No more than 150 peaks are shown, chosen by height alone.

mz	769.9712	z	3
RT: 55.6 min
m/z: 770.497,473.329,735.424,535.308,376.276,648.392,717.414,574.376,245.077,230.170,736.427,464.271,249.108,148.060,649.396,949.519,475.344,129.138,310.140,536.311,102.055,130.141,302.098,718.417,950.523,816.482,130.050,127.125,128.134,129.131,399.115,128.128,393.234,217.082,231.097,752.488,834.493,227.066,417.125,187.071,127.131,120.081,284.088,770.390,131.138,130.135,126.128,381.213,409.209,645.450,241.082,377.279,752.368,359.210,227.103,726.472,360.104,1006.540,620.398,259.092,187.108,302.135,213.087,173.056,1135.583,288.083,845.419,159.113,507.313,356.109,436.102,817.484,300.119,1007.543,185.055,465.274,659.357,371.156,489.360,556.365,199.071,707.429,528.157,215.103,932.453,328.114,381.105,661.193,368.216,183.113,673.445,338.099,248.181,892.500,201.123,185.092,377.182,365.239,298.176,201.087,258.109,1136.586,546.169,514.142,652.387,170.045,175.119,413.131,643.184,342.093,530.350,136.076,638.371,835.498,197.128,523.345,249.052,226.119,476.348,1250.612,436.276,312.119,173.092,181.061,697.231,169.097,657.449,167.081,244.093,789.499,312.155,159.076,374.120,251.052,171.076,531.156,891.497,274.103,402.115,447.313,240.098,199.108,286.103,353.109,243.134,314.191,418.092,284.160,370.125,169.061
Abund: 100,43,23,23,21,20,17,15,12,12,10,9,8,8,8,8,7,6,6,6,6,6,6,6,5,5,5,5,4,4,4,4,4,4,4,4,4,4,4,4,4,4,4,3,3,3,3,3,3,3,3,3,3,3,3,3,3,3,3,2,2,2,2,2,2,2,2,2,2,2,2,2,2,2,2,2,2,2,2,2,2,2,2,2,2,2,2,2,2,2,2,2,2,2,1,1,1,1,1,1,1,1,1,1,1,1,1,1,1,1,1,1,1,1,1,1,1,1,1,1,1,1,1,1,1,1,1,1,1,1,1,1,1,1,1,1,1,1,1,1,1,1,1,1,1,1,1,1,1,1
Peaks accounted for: 102.055 imm(E) | 126.128 reporter | 127.125 reporter | 127.131 reporter | 128.128 reporter | 128.134 reporter | 129.131 reporter | 129.138 reporter | 130.050 y1-H2O | 130.135 reporter | 130.141 reporter | 131.138 reporter | 136.076 imm(Y) | 148.060 y1 | 230.170 whole tag | 231.097 y2-H2O | 249.108 y2 | 284.088 internal DGE-H2O | 288.083 internal GDD | 302.098 internal DGE | 302.135 internal SVD | 342.093 internal DED-H2O | 356.109 internal EDE-H2O | 360.104 internal DED | 365.239 a1 | 374.120 internal EDE | 393.234 b1 | 417.125 internal DGED | 436.276 a2 | 464.271 b2 | 465.274 b2 iso1 | 507.313 a3 | 535.308 b3 | 536.311 b3 iso1 | 620.398 a4 | 648.392 b4 | 649.396 b4 iso1 | 707.429 a5 | 717.414 b5-H2O | 718.417 b5-H2O iso1 | 735.424 b5 | 736.427 b5 iso1 | 816.482 b6-H2O | 817.484 b6-H2O iso1 | 834.493 b6 | 835.498 b6 iso1 | 949.519 b7 | 950.523 b7 iso1 | 1006.540 b8 | 1007.543 b8 iso1 | 1135.583 b9 | 1136.586 b9 iso1 | 1250.612 b10
Top candidate: [+229.1629]-YAALSVDGEDEDEGDDC[+45.9877]TE [99%]
Mass error: +1.6 ppm; Source protein: Eukaryotic translation initiation factor 4B (Eif4b, Q8BGD9); Location: 593-611; Taxon: Mus musculus

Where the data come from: The specimen is from Mus musculus. Sample details: strain: C57BL/6J; material: quadriceps muscle; extract: TiO2 phosphopeptide enrichment (acetyl-lysine flow-through); sex: male; mixed groups: young, aged, aged + Corylin, pooled reference. The protease here was trypsin. Measured on Orbitrap Fusion Lumos.